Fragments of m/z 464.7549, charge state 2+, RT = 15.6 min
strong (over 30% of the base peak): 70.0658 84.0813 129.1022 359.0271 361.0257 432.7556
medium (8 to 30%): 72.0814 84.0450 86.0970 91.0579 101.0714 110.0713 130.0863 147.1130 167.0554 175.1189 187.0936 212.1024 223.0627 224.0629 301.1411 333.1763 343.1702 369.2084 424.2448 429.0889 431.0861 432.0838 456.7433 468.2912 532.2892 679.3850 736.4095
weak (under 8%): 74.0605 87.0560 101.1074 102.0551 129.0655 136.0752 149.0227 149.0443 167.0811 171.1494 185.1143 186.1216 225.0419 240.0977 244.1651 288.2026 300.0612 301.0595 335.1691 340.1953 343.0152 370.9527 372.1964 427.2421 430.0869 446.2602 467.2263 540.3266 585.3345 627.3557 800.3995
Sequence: KGPNPLM[Oxidation]R (prob. 0.90)
PTMs: oxidation on M7
Chemical formula: C39H69N13O11S
Mass error: -0.8 ppm
Matched intensity: 33%
Bond coverage: 4 of 7
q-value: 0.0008
Protein's organism: Homo sapiens
Residues whose order the peaks leave open: P3-N4, P5-M7
Identified fragments: P immonium at 70.0658, K-NH3 immonium at 84.0813, L/I immonium at 86.0970, N immonium at 87.0560, a1 at 101.1074, y1 at 175.1189, b2 at 186.1216, y6-CH4SO 2+ at 340.1953, y6 2+ at 372.1964, precursor-CH4SO 2+ at 432.7556, y4-CH4SO at 468.2912, y4 at 532.2892, y6-CH4SO at 679.3850, y7-CH4SO at 736.4095, y7 at 800.3995

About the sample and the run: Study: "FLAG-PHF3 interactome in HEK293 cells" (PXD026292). The sample was taken from Homo sapiens. Recorded for this sample: strain: HEK293T; material: cells (anti-FLAG immunoprecipitate); treatment: empty vector control; time: 48 h after transfection; extract: glycine eluate, trypsin digest. The protease here was trypsin. The measurements used Q Exactive as the mass spectrometer and HCD for fragmentation.